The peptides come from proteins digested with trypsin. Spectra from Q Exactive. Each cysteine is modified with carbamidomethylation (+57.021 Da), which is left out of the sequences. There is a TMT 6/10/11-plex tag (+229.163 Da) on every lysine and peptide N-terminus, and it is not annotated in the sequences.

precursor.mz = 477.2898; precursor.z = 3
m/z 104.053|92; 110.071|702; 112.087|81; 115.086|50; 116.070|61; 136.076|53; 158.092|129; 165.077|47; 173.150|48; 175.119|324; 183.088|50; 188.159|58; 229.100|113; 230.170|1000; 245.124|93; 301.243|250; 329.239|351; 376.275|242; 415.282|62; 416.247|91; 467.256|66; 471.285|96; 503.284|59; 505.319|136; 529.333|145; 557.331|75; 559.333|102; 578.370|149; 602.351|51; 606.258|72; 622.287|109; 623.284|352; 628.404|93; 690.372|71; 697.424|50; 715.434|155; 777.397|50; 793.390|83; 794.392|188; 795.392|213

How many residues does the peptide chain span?
It contains 8 residues.

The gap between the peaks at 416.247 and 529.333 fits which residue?
Gap: 113.086 | Match: leucine or isoleucine (L/I) | Residue mass: 113.084

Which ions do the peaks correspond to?
  110.07 imm(H)
  230.17 intact tag
  376.28 y1
  416.25 b1
  471.29 p-18^3
  529.33 b2
  578.37 y3
  628.40 b3
  697.42 b4-18
  715.43 b4

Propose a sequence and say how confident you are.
{"WIVSHTTK": "99%"}

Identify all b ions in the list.
b1, b2, b3 and b4.

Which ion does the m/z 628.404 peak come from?
At m/z 628.404: b3, corresponding to the first 3 residues (WIV), charge 1+.

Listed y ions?
y1 and y3.

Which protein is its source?
C4a anaphylatoxin (LOC481722, A0A8P0PB17), residues 1470 to 1477; number of other genes with the same peptide: 1.